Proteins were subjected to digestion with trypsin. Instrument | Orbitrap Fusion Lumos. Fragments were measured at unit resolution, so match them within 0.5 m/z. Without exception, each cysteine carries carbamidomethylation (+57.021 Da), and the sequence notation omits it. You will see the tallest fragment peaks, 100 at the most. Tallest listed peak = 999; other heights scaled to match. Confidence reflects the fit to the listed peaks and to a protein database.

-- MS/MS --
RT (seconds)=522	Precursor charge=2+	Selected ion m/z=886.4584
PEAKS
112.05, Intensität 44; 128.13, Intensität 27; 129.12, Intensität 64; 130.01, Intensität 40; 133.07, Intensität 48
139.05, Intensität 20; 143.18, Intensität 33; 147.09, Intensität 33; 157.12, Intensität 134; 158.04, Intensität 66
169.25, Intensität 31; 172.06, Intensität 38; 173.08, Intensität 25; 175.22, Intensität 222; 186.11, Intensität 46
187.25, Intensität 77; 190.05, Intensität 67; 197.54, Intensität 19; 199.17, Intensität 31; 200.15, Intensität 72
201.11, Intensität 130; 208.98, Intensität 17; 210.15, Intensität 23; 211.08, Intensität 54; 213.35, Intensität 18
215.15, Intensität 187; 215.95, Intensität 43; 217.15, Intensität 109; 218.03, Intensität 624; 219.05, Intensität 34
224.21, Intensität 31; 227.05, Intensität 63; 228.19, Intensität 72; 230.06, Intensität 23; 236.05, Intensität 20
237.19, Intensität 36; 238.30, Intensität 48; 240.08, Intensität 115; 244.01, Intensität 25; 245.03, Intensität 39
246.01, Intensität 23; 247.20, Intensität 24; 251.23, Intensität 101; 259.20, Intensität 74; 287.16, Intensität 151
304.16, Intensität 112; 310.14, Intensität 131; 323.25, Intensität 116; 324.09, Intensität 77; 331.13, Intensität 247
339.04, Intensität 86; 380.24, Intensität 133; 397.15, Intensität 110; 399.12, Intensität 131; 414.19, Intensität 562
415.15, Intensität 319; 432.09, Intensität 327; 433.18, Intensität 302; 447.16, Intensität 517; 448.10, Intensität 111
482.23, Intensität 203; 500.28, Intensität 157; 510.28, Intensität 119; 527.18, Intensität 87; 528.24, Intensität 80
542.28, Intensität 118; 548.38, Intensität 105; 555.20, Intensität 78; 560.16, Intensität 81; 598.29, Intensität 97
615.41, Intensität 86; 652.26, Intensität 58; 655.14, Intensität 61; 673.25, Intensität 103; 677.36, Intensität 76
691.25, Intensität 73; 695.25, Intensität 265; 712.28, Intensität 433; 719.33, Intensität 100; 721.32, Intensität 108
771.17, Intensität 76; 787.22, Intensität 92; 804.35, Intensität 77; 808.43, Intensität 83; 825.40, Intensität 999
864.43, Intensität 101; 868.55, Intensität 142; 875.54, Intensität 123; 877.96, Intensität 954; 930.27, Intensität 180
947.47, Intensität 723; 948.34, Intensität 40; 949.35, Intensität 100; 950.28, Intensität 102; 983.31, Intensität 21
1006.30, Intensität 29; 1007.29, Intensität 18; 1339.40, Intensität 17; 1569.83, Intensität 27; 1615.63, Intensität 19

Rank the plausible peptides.
RFETANLDIPPANASR (almost certain)

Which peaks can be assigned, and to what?
a1+: 129.12
y1-H2O+: 157.12
y1+: 175.22
y2-H2O+: 244.01
y2-NH3+: 245.03
b2-NH3+: 287.16
b2+: 304.16
y4+: 447.16
y4+ M+1: 448.10
y5-H2O+: 500.28
y10++: 527.18
y6-NH3+: 598.29
y6+: 615.41
a6+: 691.25
y7-NH3+: 695.25
y7+: 712.28
b6+: 719.33
a7+: 804.35
y8-NH3+ or y15++: 808.43
y8+: 825.40
b8+: 947.47
b8+ M+1: 948.34
a15+: 1569.83

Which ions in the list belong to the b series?
b2, b6 and b8.

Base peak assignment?
At m/z 825.40: y8+, corresponding to the last 8 residues (IPPANASR), charge 1+.

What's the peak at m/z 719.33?
m/z: 719.33 | Ion: b6+ | Description: the first 6 residues (RFETAN), charge 1+

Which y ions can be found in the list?
y1, y4, y6, y7, y8 and y10.